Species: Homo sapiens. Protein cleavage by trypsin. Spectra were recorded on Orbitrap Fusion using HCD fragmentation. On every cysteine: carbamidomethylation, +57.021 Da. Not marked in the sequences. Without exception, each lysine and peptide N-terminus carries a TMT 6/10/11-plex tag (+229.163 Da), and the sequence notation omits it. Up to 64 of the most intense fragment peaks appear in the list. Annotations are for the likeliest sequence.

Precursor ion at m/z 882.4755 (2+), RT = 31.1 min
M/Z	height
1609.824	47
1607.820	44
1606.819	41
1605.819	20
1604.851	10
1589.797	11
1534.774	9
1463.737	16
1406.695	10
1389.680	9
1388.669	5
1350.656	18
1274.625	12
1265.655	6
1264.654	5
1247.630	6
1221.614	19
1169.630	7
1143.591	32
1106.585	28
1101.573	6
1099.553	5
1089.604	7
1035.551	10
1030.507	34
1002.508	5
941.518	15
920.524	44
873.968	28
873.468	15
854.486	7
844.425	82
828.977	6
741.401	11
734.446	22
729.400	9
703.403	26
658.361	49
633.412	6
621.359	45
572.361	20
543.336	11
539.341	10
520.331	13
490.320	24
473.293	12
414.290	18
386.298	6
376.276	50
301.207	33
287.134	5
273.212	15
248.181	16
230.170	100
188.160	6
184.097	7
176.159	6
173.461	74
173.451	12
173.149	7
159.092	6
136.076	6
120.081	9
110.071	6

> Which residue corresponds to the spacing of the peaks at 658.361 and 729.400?
gap=71.039; residue=alanine (A); residue mass=71.037

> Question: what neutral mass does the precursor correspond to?
Take the m/z, subtract 1.00728, multiply what remains by 2, and you get 1762.936 Da.

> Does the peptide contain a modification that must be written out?
Modifications to report: none.

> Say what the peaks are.
immonium W at 159.092, intact tag at 230.170, a1 at 273.212, b1 at 301.207, y1 at 376.276, a2 at 386.298, b2 at 414.290, y2-17 at 473.293, y2 at 490.320, b3 at 543.336, y3 at 621.359, b4 at 658.361, b5 at 729.400, y4 at 734.446, b6 at 844.425, precursor-18^2 at 873.468, precursor-17^2 at 873.968, y5 at 920.524, a7 at 1002.508, b7 at 1030.507, y6 at 1035.551, y7 at 1106.585, b8 at 1143.591, y8 at 1221.614, b9 at 1274.625, y9 at 1350.656, b10 at 1388.669, b10 13C at 1389.680, y10 at 1463.737

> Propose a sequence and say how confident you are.
AIEDADWIMNK
How sure: firm, 99%

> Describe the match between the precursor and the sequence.
Calculated m/z 882.4738 implies an error of +2.0 ppm.